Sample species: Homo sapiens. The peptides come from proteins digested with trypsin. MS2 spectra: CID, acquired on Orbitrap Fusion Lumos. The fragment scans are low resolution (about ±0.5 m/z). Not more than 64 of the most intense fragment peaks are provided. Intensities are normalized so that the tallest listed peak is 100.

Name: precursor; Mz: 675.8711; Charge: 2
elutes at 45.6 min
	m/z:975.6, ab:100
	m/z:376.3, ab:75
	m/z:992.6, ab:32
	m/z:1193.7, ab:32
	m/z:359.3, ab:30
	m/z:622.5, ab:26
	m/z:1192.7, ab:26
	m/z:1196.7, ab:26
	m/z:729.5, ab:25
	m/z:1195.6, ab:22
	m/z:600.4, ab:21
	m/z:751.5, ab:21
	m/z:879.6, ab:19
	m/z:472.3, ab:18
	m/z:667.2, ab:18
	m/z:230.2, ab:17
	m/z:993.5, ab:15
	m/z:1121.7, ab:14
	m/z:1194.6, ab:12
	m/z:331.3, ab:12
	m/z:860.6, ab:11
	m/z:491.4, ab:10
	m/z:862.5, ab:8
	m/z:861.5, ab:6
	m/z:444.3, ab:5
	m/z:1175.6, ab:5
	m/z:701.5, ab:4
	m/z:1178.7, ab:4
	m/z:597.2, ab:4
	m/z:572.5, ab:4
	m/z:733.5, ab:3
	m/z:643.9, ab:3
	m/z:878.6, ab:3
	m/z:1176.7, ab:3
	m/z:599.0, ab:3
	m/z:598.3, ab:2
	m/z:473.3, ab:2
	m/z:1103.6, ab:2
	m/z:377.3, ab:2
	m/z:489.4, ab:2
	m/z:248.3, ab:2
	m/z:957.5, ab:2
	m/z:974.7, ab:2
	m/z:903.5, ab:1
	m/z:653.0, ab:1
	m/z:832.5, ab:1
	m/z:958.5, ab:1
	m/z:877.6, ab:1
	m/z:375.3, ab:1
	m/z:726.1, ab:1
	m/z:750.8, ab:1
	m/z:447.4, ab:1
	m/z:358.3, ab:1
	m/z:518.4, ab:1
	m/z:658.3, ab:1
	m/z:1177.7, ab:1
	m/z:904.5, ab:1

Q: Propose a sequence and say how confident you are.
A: [TMT6plex]-ELQEMDK[TMT6plex]
Assignment confidence: 0.99
Could also be: n/a

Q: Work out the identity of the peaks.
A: {"a1": 331.3, "b1": 359.3, "y1": 376.3, "y1 13C": 377.3, "a2": 444.3, "b2": 472.3, "y2": 491.4, "a3": 572.5, "b3": 600.4, "y3": 622.5, "parent-H2O²⁺": 667.2, "a4": 701.5, "b4": 729.5, "y4-H2O": 733.5, "y4": 751.5, "b5": 860.6, "y5-NH3": 862.5, "y5": 879.6, "b6-H2O": 957.5, "b6": 975.6, "y6": 992.6, "y6 13C": 993.5}